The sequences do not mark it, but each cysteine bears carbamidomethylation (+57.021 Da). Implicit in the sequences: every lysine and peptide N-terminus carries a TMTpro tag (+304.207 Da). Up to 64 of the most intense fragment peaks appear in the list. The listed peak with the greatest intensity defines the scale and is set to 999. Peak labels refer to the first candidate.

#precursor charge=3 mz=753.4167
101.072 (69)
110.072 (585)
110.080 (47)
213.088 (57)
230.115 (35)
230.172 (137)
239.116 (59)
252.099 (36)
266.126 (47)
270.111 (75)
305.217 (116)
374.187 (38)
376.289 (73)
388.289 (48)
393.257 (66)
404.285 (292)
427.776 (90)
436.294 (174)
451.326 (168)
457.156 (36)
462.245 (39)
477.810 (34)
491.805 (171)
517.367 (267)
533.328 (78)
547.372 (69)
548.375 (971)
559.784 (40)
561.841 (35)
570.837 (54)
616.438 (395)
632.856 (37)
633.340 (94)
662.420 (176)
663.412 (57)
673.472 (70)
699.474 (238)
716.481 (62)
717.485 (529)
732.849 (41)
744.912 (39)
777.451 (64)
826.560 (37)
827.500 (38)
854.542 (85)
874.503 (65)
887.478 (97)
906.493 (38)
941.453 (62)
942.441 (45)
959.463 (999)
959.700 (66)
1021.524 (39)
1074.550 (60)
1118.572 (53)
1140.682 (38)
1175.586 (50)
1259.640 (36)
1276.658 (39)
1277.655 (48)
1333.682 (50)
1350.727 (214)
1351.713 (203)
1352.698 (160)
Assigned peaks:
548.375	y2
110.072	imm. H
717.485	b4
616.438	b3
404.285	b1
517.367	b2
699.474	b4-H2O
662.420	y3
491.805	b6²⁺
451.326	y1
305.217	intact tag
427.776	b5²⁺
854.542	b5
533.328	b7-H2O²⁺
270.111	int(GPD)
376.289	a1
101.072	imm. Q
777.451	y4
239.116	int(TH)
213.088	int(PD)
570.837	b8²⁺
1118.572	y7
1175.586	y8
1277.655	y9 iso1
266.126	int(HQ)
559.784	y7²⁺
1021.524	y6
1276.658	y9
906.493	y5
1140.682	b8
457.156	int(PDED)
561.841	b8-H2O²⁺
230.115	int(QT)
Match: VLVTHQTGPDEDNPK, probability 0.99
Formula: C86[13C]14H162N22[15N]4O32
Precursor mass error: +3.7 ppm
Matched intensity: 61%
Bonds covered: 14 of 14
Organism: Mus musculus
Neutral mass: 2257.228 Da
Order taken from the database: none

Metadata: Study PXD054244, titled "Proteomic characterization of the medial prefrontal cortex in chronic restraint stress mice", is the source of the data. The sample analysed here came from Mus musculus. Experimental condition: material: medial prefrontal cortex. Proteins were digested with trypsin. Source instrument: Orbitrap Fusion Lumos.